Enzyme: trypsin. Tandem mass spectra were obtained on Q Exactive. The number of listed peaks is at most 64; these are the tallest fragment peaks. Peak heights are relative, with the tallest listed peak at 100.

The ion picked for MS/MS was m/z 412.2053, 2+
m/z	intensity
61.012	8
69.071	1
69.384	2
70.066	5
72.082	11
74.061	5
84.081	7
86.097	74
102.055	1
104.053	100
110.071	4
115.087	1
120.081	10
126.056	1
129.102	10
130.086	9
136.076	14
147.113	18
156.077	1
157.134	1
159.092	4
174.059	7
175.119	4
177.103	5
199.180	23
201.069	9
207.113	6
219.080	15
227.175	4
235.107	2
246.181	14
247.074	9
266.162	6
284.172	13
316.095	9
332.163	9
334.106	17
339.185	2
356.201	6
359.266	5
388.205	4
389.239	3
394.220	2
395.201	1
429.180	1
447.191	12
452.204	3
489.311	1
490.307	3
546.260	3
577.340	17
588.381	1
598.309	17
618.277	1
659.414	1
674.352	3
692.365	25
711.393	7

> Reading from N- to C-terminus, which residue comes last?
Residue: lysine (K).

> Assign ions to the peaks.
m/z 104.053: immonium M
m/z 86.097: immonium L/I
m/z 692.365: y6
m/z 147.113: y1
m/z 577.340: y5
m/z 334.106: b3
m/z 219.080: a2
m/z 246.181: y2
m/z 447.191: int(DSML)
m/z 72.082: immonium V
m/z 129.102: y1-H2O
m/z 247.074: b2
m/z 130.086: y1-NH3
m/z 316.095: b3-H2O
m/z 332.163: int(SML)
m/z 84.081: immonium K-NH3
m/z 359.266: y3
m/z 674.352: y6-H2O
m/z 490.307: y4

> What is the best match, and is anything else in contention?
MDSMLVK
Est. probability: 0.99